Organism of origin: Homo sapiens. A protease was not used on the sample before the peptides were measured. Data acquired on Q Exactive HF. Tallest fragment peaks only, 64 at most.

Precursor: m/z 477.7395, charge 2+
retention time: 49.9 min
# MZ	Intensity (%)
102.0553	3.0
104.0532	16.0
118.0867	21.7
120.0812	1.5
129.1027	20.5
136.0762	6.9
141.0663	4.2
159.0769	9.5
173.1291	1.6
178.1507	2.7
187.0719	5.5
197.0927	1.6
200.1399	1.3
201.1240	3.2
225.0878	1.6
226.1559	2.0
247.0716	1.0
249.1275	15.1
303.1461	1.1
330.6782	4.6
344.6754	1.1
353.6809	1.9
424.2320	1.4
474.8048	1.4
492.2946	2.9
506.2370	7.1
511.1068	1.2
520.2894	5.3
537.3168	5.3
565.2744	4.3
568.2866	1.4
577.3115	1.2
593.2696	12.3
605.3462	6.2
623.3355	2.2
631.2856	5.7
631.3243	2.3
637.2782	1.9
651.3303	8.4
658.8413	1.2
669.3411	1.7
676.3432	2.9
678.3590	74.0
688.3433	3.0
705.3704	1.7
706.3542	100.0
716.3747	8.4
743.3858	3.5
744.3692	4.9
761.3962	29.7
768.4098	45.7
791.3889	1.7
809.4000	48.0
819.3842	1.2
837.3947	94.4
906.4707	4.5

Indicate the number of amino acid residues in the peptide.
Residues: 8.

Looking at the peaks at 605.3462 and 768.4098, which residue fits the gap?
The step is 163.0636; tyrosine (Y) has residue mass 163.0633 and matches it.

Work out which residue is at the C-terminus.
The residue is valine (V).

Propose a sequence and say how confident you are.
GEYRSLMV (99%)

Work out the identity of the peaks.
b6+ 706.3542; b7+ 837.3947; a6+ 678.3590; a7+ 809.4000; y6+ 768.4098; y1+ 118.0867; imm M 104.0532; y2+ 249.1275; b5+ 593.2696; a2+ 159.0769; b4+ 506.2370; imm Y 136.0762; y5+ 605.3462; b2+ 187.0719; int. YRSL 520.2894; a5+ 565.2744; int. SL 201.1240; imm E 102.0553; b6-H2O+ 688.3433; b6++ 353.6809; int. SL-CO 173.1291; b7-H2O+ 819.3842; b6-H2O++ 344.6754

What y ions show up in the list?
y1, y2, y5 and y6.

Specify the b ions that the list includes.
b2, b4, b5, b6 and b7.

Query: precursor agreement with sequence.
We calculate m/z 477.7393, so the error is +0.4 ppm.